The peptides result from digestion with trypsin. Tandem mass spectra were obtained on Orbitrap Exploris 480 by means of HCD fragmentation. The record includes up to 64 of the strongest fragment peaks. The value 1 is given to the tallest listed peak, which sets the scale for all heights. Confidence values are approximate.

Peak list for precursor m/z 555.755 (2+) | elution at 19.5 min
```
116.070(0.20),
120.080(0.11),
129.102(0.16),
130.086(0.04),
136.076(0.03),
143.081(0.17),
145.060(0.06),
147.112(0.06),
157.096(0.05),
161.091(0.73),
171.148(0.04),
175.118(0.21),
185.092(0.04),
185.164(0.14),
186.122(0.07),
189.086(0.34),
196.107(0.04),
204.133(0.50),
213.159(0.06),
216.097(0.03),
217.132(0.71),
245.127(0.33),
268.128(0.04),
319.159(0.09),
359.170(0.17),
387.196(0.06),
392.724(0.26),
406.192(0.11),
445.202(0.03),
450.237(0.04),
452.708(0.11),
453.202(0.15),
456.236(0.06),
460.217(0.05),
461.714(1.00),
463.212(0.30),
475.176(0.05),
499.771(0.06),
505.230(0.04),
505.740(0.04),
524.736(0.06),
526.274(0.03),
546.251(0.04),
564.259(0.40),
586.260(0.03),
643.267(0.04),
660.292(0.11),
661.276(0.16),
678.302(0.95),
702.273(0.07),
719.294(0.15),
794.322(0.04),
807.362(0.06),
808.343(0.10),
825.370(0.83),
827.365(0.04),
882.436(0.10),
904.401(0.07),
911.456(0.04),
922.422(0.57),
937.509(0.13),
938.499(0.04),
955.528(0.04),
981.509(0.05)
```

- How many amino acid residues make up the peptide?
  11 amino acid residues.

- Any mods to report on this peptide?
  Modifications to report: none.

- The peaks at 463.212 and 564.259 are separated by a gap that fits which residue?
  The gap is 101.047, which matches threonine (T), residue mass 101.048.

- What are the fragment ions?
  147.112 [y1 +K], 204.133 [y2 +G], 319.159 [y3 +D], 406.192 [y4 +S], 463.212 [y5 +G], 564.259 [y6 +T], 678.302 [y7 +N], 825.370 [y8 +F], 922.422 [y9 +P], 461.714 [y9++], 505.230 [y10++ +S], 189.086 [b2 +TS], 129.102 [y1-H2O], 130.086 [y1-NH3], 186.122 [y2-H2O], 445.202 [y5-H2O], 546.251 [y6-H2O], 660.292 [y7-H2O], 661.276 [y7-NH3], 807.362 [y8-H2O], 808.343 [y8-NH3], 452.708 [y9-H2O++], 453.202 [y9-NH3++], 268.128 [b3-H2O], 161.091 [a2], 145.060 [int GS], 157.096 [int SP-CO], 185.092 [int SP], 216.097 [int NT], 217.132 [int PF-CO], 245.127 [int PF], 359.170 [int PFN], 460.217 [int PFNT], 120.080 [F immonium]

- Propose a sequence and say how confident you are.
  TSPFNTGSDGK (0.99)

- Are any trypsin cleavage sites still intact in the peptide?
  None.

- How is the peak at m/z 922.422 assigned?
  It is y9 at m/z 922.422: the last 9 residues (PFNTGSDGK), charge 1+.